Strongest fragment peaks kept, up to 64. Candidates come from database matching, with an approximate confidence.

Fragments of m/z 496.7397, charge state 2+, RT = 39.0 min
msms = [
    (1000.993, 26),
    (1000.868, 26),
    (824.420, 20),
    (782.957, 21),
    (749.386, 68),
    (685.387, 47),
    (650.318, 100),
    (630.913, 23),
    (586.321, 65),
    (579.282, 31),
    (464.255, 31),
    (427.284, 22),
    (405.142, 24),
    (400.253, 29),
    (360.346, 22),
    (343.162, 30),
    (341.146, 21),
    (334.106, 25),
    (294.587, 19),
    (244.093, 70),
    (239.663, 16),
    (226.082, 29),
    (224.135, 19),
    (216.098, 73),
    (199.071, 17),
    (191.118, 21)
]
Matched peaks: y4 at 464.255, y5 +D at 579.282, y6 +A at 650.318, y7 +V at 749.386, b2 +NE at 244.093, b3 +V at 343.162, y4-CH4SO at 400.253, y6-CH4SO at 586.321, y7-CH4SO at 685.387, b2-H2O at 226.082, a2 at 216.098, ADM(ox) internal at 334.106, ADM(ox)A internal at 405.142
Proposed peptide: NEVADM(ox)AVK
Match probability: 99%
Modified residues: oxidation on M6 | Elemental formula: C40H69N11O16S | Monoisotopic mass: 991.4644 Da | Matched intensity: 69% | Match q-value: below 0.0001 | Organism: Chlorobaculum tepidum | Precursor neutral mass: 991.465 Da | Order not shown by the fragments: N1-E2, M6-K9

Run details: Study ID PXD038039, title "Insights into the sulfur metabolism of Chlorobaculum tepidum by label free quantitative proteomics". The sample originates from Chlorobaculum tepidum TLS. Protease: trypsin. Tandem mass spectra were obtained by HCD.